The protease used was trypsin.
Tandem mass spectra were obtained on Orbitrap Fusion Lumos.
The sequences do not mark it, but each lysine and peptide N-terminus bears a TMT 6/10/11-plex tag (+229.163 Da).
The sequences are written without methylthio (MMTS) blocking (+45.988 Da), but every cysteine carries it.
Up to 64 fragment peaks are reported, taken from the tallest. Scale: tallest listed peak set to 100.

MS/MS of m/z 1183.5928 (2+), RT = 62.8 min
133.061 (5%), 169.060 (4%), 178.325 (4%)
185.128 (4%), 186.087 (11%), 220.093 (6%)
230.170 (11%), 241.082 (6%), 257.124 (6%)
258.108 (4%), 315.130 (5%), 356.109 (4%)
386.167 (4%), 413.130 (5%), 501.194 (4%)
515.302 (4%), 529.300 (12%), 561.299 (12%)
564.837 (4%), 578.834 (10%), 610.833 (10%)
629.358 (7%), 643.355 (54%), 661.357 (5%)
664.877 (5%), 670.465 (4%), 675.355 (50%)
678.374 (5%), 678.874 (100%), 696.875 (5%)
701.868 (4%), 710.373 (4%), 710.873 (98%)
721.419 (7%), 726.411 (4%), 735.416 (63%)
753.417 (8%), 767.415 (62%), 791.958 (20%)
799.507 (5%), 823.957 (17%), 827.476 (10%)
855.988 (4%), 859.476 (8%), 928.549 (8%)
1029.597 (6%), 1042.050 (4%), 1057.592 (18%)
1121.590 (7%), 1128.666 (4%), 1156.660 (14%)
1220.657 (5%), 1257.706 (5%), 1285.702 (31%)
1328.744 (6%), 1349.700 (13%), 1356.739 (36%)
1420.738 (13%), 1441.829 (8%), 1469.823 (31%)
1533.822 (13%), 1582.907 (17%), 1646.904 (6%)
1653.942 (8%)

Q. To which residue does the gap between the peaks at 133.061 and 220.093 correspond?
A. The gap is 87.032, which matches serine (S), residue mass 87.032.

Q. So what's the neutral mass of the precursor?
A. 2365.171 Da, found by subtracting 1.00728 from the m/z and multiplying the difference by 2.

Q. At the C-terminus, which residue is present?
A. N, that is, asparagine.

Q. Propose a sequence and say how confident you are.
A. M[+15.9949]KEEEVEALLAGQEDSN (prob. 0.99)

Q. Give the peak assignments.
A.
133.06,y1
220.09,y2
230.17,whole tag
257.12,AGQ internal
315.13,GQE internal
386.17,AGQE internal
670.47,b2-CH4SO
701.87,b8-H2O²⁺
710.87,b8²⁺
767.42,b9²⁺
799.51,b3-CH4SO
823.96,b10²⁺
859.48,b11²⁺
928.55,b4-CH4SO
1057.59,b5-CH4SO
1121.59,b5
1156.66,b6-CH4SO
1220.66,b6
1285.70,b7-CH4SO
1349.70,b7
1356.74,b8-CH4SO
1420.74,b8
1469.82,b9-CH4SO
1533.82,b9
1582.91,b10-CH4SO
1646.90,b10
1653.94,b11-CH4SO